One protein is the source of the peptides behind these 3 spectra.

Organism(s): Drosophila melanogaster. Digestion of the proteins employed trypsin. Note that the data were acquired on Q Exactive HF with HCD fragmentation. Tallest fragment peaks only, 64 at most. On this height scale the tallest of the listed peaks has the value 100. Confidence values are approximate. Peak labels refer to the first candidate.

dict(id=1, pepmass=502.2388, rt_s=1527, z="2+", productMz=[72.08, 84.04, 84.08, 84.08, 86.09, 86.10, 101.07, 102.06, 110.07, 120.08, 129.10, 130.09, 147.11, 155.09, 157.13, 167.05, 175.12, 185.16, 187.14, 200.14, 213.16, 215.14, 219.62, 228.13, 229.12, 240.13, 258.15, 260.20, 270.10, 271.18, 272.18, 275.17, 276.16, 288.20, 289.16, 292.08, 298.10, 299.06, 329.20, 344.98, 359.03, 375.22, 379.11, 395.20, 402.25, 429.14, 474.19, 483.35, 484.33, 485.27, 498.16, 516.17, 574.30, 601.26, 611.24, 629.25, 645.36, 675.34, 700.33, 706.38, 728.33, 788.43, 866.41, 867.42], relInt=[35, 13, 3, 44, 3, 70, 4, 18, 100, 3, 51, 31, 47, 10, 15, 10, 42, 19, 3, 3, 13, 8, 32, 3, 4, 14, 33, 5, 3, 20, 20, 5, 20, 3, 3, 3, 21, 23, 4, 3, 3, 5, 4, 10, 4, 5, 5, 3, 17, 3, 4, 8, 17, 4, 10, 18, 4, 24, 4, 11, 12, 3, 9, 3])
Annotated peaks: 147.11: y1 +K, 276.16: y2 +E, 375.22: y3 +V, 706.38: y6 +MSL, 866.41: y7 +C[+57.0215], 298.10: b2 +HC[+57.0215], 429.14: b3 +M, 516.17: b4 +S, 629.25: b5 +L, 728.33: b6 +V, 129.10: y1-H2O, 130.09: y1-NH3, 258.15: y2-H2O, 498.16: b4-H2O, 611.24: b5-H2O, 270.10: a2, 700.33: a6, 185.16: internal-LV-CO, 213.16: internal-LV, 229.12: internal-VE, 292.08: internal-C[+57.0215]M, 379.11: internal-C[+57.0215]MS, 72.08: V immonium, 84.04: E-H2O immonium, 84.08: K-NH3 immonium, 86.10: L/I immonium, 102.06: E immonium, 110.07: H immonium
Call: HC[+57.0215]MSLVEK
Confidence in the match: 0.99
Not ruled out: none

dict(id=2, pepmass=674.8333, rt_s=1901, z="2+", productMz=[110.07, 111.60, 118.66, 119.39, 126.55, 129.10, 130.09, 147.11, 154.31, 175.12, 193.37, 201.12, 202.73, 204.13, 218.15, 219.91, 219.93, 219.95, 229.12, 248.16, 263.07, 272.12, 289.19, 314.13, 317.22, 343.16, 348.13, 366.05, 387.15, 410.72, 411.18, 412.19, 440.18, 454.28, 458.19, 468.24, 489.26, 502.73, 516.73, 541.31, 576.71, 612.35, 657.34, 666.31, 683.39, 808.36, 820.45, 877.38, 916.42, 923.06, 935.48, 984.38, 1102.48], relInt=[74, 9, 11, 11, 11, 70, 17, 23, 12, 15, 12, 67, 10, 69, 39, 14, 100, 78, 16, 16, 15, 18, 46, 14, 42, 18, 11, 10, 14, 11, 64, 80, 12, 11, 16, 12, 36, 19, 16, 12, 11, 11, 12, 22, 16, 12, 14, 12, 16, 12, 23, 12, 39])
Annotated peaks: 147.11: y1 +K, 204.13: y2 +G, 317.22: y3 +L, 454.28: y4 +H, 541.31: y5 +S, 612.35: y6 +A, 683.39: y7 +A, 820.45: y8 +H, 410.72: y8++, 935.48: y9 +D, 468.24: y9++, 229.12: b2 +DL, 343.16: b3 +N, 808.36: b8, 516.73: b10++ +SH, 129.10: y1-H2O, 130.09: y1-NH3, 877.38: b9-H2O, 201.12: a2, 666.31: p-NH3++, 110.07: H immonium
Call: DLNADHAASHLGK
Confidence in the match: 0.99
Not ruled out: none

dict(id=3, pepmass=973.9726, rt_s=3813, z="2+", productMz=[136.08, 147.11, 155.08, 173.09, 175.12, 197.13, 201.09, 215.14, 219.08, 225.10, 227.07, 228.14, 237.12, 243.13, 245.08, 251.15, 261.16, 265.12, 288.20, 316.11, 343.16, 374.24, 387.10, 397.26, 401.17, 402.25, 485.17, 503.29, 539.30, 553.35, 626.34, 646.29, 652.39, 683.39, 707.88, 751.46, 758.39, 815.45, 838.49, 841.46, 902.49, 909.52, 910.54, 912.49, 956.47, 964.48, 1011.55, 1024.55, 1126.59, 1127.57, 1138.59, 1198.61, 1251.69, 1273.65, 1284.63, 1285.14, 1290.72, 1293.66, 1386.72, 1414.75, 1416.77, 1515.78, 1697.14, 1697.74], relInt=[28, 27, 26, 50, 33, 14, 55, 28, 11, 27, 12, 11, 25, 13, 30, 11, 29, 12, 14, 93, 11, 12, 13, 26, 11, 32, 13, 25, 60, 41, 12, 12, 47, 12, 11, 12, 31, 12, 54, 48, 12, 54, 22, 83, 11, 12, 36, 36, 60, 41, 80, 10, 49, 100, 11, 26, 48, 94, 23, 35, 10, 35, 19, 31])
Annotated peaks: 147.11: y1 +K, 397.26: y3 +HL, 683.39: y6 +ANT, 841.46: y8 +SA, 912.49: y9 +A, 1011.55: y10 +V, 1126.59: y11 +D, 1273.65: y12 +F, 1386.72: y13 +I, 401.17: b4
Call: GVEDC[+57.0215]IFDVASAANTHLK
Confidence in the match: 0.99
Not ruled out: none

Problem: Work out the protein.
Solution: NADH dehydrogenase (ubiquinone) complex I, assembly factor 6 homolog (sicily, Q9VYS5).

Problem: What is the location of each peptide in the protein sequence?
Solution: HCMSLVEK (55-62), DLNADHAASHLGK (197-209), GVEDCIFDVASAANTHLK (255-272).

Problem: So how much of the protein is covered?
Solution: Of the 334 residues in the protein, the peptides cover 39, or 12%.